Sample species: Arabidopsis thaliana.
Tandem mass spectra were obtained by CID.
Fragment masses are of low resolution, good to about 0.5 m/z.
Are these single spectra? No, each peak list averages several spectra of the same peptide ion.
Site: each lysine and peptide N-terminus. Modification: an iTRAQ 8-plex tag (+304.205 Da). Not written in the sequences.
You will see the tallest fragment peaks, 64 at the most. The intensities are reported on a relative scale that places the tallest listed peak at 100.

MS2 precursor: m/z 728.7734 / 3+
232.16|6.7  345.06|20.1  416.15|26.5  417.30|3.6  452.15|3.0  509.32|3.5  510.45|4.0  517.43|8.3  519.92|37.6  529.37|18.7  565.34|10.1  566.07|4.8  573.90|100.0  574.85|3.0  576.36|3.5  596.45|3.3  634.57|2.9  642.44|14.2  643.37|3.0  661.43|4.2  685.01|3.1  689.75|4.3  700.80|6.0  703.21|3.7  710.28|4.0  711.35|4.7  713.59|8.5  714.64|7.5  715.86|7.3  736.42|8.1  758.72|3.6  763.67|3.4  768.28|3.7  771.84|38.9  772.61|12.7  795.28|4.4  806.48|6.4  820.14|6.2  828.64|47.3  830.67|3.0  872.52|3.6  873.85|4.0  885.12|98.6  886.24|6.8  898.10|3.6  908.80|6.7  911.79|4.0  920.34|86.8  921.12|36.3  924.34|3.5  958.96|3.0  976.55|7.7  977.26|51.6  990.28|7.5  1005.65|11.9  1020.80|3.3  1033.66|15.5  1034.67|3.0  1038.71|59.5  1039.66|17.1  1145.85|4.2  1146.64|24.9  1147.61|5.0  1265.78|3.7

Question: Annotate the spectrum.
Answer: 232.16 -> y2, 345.06 -> y3, 416.15 -> y4, 529.37 -> y5, 642.44 -> y6, 713.59 -> y7, 1038.71 -> y10, 519.92 -> y10++, 576.36 -> y11++, 1265.78 -> y12, 452.15 -> b1, 509.32 -> b2, 596.45 -> b3, 806.48 -> b5, 1033.66 -> b7, 517.43 -> b7++, 1146.64 -> b8, 573.90 -> b8++, 736.42 -> b11++, 771.84 -> b12++, 828.64 -> b13++, 885.12 -> b14++, 920.34 -> b15++, 977.26 -> b16++, 1005.65 -> b17++ or a7, 417.30 -> y4 13C, 643.37 -> y6 13C, 1034.67 -> b7 13C, 1039.66 -> y10 13C, 1147.61 -> b8 13C

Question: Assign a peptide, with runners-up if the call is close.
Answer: FGSPLLNLPEVAIIALGR (prob. 0.99)

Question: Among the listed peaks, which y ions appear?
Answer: y2, y3, y4, y5, y6, y7, y10, y11 and y12.

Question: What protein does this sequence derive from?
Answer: Lipoamide acyltransferase component of branched-chain alpha-keto acid dehydrogenase complex, mitochondrial (BCE2, Q9M7Z1), residues 409 to 426.